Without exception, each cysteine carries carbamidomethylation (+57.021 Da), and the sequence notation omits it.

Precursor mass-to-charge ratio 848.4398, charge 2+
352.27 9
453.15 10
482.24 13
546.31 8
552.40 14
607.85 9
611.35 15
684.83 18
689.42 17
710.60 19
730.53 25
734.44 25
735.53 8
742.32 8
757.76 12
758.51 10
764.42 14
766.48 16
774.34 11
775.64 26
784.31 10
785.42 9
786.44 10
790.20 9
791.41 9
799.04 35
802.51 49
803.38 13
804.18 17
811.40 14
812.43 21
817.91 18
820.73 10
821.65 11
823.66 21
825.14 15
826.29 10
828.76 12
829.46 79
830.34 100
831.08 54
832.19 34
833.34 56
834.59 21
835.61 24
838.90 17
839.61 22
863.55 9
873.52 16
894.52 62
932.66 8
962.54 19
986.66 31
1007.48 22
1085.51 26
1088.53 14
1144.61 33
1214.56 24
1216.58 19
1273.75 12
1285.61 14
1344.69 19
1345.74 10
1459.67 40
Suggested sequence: VHDAEHIAIVEATYK
Reliability: 99%
PTMs: none
Theoretical neutral mass: 1694.8628 Da
Measured neutral mass: 1694.865 Da
Fragment matches: 352.27 (b3); 482.24 (y4); 611.35 (y5); 689.42 (b6); 730.53 (y13^2); 774.34 (a7); 784.31 (b7-H2O); 799.04 (y14^2); 802.51 (b7); 803.38 (b7 isotope); 839.61 (prec-H2O^2); 873.52 (b8); 894.52 (y8); 986.66 (b9); 1007.48 (y9); 1085.51 (b10); 1144.61 (y10); 1214.56 (b11); 1273.75 (y11); 1285.61 (b12); 1344.69 (y12); 1345.74 (y12 isotope); 1459.67 (y13)

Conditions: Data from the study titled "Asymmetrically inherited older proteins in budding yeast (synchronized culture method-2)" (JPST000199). Sample from Saccharomyces cerevisiae. Sample conditions: run type: fraction series; material: mother cells; time: one synchronized cell cycle from virgin G1 cells; fraction: 9. The peptides come from proteins digested with trypsin. Note that the instrument was LTQ Orbitrap. Expect fragment mass errors of up to 0.5 m/z.